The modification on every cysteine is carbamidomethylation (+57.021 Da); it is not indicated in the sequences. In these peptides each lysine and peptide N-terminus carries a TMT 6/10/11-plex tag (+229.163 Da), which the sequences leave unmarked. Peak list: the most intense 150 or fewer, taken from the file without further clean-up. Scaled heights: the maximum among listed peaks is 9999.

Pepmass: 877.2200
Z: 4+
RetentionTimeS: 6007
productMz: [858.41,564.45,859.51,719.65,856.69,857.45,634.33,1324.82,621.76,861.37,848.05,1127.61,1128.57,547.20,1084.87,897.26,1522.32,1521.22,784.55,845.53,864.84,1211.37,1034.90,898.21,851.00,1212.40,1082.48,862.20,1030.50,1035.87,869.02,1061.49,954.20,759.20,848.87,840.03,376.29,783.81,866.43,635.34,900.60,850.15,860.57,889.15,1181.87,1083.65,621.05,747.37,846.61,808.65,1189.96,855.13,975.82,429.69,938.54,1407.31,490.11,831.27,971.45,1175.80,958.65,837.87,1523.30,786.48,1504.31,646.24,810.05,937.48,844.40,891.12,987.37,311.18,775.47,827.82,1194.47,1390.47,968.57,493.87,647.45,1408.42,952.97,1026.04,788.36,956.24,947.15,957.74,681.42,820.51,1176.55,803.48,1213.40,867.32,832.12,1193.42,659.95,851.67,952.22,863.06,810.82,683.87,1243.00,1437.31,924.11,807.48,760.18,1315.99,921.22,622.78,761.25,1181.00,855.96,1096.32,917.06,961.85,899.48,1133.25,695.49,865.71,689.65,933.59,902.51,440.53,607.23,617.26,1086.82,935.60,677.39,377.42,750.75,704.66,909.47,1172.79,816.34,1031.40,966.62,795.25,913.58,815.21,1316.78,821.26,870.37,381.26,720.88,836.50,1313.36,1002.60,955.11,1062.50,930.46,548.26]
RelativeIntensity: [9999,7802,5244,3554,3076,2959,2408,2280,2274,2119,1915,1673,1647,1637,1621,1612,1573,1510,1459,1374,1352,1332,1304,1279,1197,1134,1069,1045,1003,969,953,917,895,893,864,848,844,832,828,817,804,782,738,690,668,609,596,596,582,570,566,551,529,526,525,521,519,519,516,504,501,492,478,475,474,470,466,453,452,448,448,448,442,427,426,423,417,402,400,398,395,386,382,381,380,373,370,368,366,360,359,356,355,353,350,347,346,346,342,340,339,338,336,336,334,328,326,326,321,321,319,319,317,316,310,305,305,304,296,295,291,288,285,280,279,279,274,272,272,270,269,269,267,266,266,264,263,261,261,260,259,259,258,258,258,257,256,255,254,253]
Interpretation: TSEVLVPSNGTANNVVQEPVNPPADISGNK (0.99)
Mods: only the fixed ones
Elemental formula: C145[13C]8H251N39[15N]2O52
Monoisotopic mass: 3504.8466 Da
Mass error: +1.2 ppm
Cleavages seen: 12 of 29
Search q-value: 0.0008
Protein: Protein PRRC2C (Prrc2c, Q3TLH4)
Protein's organism: Mus musculus
Annotated peaks:
376.29,y1
634.33,y4
747.37,y5
1030.50,y8
1127.61,y9
564.45,y9++
621.76,y10++
719.65,y12++
783.81,y13++
1061.49,y18++
1324.82,y24++
646.24,b4
858.41,b6
856.69,b15++
1034.90,b18++
844.40,y6-H2O
937.48,b7-H2O
547.20,b3 or y3
848.05,y14++ or b15-H2O++
897.26,y15++ or b16-H2O++
377.42,y1 iso1
635.34,y4 iso1
859.51,b6 iso1
1031.40,y8 iso1

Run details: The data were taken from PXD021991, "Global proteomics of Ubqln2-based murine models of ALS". The study's record names Homo sapiens and Mus musculus. Experimental condition: material: hippocampus; tmt channels: Ubqln2 knockout and wild type littermates mixed; method: TMT10-plex SPS-MS3, Orbitrap Fusion; fraction: 1. The protein sample was treated with trypsin for digestion. The method of fragmentation was CID. Expect fragment mass errors of up to 0.5 m/z.